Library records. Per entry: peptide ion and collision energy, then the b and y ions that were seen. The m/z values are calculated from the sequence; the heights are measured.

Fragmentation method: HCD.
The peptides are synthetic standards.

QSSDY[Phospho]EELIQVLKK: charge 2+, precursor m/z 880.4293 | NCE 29
-----
147.1128  25 <y1>,
216.0979  11 <b2>,
275.2078  51 <y2>,
388.2918  56 <y3>,
487.3603  38 <y4>,
615.4188  100 <y5>,
671.8546  40 <y10(2+)>,
728.5029  65 <y6>,
729.3680  27 <y11(2+)>,
772.8840  56 <y12(2+)>,
816.4000  26 <y13(2+)>,
841.5870  43 <y7>,
970.6295  37 <y8>,
1099.6721  32 <y9>,
1342.7018  12 <y10>,
1544.7607  10 <y12>
-----

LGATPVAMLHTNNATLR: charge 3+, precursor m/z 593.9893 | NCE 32
-----
171.1128  36 <b2>,
175.1190  6 <y1>,
242.1499  21 <b3>,
288.2030  1 <y2>,
343.1976  11 <b4>,
389.2507  3 <y3>,
460.2878  3 <y4>,
463.7438  13 <y8(2+)>,
520.2858  6 <y9(2+)>,
574.3307  4 <y5>,
585.8060  8 <y10(2+)>,
621.3246  38 <y11(2+)>,
670.8588  15 <y12(2+)>,
688.3737  11 <y6>,
719.3852  100 <y13(2+)>,
769.9090  13 <y14(2+)>,
789.4213  29 <y7>,
805.4276  5 <y15(2+)>,
833.9383  18 <y16(2+)>,
926.4802  42 <y8>,
1039.5643  18 <y9>,
1170.6049  10 <y10>,
1241.6420  11 <y11>,
1340.7103  3 <y12>,
1437.7631  2 <y13>
-----

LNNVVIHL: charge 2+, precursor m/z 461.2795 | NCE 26
-----
132.1019  26 <y1>,
228.1343  67 <b2>,
269.1608  75 <y2>,
342.1772  24 <b3>,
382.2449  49 <y3>,
404.7374  9 <y7(2+)>,
441.2456  11 <b4>,
481.3133  75 <y4>,
540.3140  5 <b5>,
580.3817  38 <y5>,
694.4246  100 <y6>,
790.4570  5 <b7>,
808.4676  69 <y7>
-----

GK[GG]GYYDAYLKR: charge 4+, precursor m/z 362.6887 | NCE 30
-----
175.1190  41 <y1>,
208.6526  4 <y3(2+)>,
290.1843  25 <y4(2+)>,
300.1666  16 <b2>,
303.2139  33 <y2>,
325.7029  44 <y5(2+)>,
357.1881  8 <b3>,
383.2163  46 <y6(2+)>,
416.2980  75 <y3>,
464.7480  76 <y7(2+)>,
546.2797  5 <y8(2+)>,
574.7904  9 <y9(2+)>,
579.3613  72 <y4>,
650.3984  99 <y5>,
765.4254  100 <y6>,
928.4887  24 <y7>
-----

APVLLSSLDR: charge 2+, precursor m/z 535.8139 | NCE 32
-----
169.0972  53 <b2>,
175.1190  19 <y1>,
268.1656  43 <b3>,
290.1459  2 <y2>,
381.2496  27 <b4>,
403.2299  4 <y3>,
490.2620  16 <y4>,
494.3337  6 <b5>,
500.2953  30 <y9(2+)>,
577.2940  82 <y5>,
690.3781  96 <y6>,
803.4622  100 <y7>,
902.5306  51 <y8>,
999.5833  3 <y9>
-----

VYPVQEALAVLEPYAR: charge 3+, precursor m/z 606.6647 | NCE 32
-----
175.1190  14 <y1>,
246.1561  4 <y2>,
253.6397  17 <y4(2+)>,
263.1390  18 <b2>,
409.2194  5 <y3>,
506.2722  100 <y4>,
635.3148  53 <y5>,
716.3614  5 <b6>,
748.3988  68 <y6>,
787.3985  12 <b7>,
847.4672  35 <y7>,
900.4825  7 <b8>,
918.5043  25 <y8>,
971.5197  23 <b9>,
1031.5884  7 <y9>,
1070.5880  4 <b10>,
1102.6255  5 <y10>,
1231.6681  4 <y11>
-----